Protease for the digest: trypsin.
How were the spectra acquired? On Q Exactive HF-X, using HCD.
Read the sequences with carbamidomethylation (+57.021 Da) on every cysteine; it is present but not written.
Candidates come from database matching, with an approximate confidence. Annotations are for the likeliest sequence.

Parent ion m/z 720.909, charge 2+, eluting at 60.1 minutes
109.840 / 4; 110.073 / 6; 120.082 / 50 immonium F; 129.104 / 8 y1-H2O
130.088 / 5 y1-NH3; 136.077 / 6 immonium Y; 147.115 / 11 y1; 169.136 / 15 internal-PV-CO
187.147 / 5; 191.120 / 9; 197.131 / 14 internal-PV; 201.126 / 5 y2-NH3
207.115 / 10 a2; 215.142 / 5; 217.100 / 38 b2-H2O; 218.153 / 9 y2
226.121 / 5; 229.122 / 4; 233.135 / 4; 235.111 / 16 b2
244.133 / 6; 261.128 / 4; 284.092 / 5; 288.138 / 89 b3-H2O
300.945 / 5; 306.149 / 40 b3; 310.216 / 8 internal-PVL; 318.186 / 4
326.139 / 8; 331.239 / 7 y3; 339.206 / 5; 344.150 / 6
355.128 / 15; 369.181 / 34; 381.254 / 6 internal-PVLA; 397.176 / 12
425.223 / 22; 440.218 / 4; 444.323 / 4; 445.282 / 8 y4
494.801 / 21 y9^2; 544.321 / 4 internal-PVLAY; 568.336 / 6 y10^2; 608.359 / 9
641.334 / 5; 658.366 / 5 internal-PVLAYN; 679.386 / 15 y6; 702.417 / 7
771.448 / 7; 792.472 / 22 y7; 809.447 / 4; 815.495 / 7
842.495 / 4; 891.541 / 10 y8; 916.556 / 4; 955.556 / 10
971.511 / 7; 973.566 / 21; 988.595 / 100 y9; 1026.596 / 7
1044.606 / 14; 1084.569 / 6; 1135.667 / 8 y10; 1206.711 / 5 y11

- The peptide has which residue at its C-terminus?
  It is lysine (K).

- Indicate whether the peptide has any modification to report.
  Modifications to report: none.

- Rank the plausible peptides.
  FSAFPVLAYNLAK (prob. 99%)

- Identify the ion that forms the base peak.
  The peak at m/z 988.595 is the ion y9, which here means the last 9 residues (PVLAYNLAK), charge 1+.

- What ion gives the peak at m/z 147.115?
  The signal at m/z 147.115 is annotated y1: the last residue (K), charge 1+.

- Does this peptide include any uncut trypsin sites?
  No, none.